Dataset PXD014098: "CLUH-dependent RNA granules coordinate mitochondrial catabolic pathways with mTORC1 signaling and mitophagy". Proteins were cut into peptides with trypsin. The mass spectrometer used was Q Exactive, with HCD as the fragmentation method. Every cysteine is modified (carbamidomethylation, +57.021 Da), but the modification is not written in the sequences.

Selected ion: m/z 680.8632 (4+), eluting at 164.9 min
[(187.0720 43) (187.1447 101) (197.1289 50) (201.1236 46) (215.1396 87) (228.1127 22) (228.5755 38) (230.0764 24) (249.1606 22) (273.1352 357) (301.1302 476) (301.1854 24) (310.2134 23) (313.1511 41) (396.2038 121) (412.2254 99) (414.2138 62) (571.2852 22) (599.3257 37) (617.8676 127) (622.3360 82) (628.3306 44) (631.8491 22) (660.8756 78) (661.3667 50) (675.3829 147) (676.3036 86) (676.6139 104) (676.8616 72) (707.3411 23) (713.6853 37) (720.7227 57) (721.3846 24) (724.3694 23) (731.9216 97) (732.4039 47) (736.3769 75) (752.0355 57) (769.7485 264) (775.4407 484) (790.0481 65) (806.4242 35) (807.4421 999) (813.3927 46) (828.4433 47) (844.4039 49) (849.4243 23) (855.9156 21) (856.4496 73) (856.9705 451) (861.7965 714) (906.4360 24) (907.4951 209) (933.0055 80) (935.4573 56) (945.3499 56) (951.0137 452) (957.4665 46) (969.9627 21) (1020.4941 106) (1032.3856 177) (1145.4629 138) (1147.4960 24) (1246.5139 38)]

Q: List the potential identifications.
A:
1) HYLFDVQRNNIALALEVTYRER (prob. 0.99)

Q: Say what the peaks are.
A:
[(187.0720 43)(?) (187.1447 101)(?) (197.1289 50)(?) (201.1236 46)(int VT) (215.1396 87)(?) (228.1127 22)(?) (228.5755 38)(?) (230.0764 24)(?) (249.1606 22)(?) (273.1352 357)(a2) (301.1302 476)(b2) (301.1854 24)(?) (310.2134 23)(?) (313.1511 41)(?) (396.2038 121)(b3-18) (412.2254 99)(y6(2+)) (414.2138 62)(b3) (571.2852 22)(?) (599.3257 37)(?) (617.8676 127)(?) (622.3360 82)(?) (628.3306 44)(?) (631.8491 22)(?) (660.8756 78)(?) (661.3667 50)(?) (675.3829 147)(?) (676.3036 86)(b5) (676.6139 104)(?) (676.8616 72)(?) (707.3411 23)(?) (713.6853 37)(?) (720.7227 57)(y18(3+)) (721.3846 24)(?) (724.3694 23)(y5) (731.9216 97)(?) (732.4039 47)(?) (736.3769 75)(b12(2+)) (752.0355 57)(?) (769.7485 264)(y19(3+)) (775.4407 484)(?) (790.0481 65)(?) (806.4242 35)(b20(3+)) (807.4421 999)(y20(3+)) (813.3927 46)(?) (828.4433 47)(b14(2+)) (844.4039 49)(?) (849.4243 23)(?) (855.9156 21)(?) (856.4496 73)(?) (856.9705 451)(?) (861.7965 714)(y21(3+)) (906.4360 24)(?) (907.4951 209)(?) (933.0055 80)(?) (935.4573 56)(y7-17) (945.3499 56)(?) (951.0137 452)(?) (957.4665 46)(?) (969.9627 21)(?) (1020.4941 106)(?) (1032.3856 177)(?) (1145.4629 138)(?) (1147.4960 24)(?) (1246.5139 38)(?)]

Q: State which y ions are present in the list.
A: y5, y6, y18, y19, y20 and y21.

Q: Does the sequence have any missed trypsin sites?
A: 2; cleavage was missed after R8 and R20.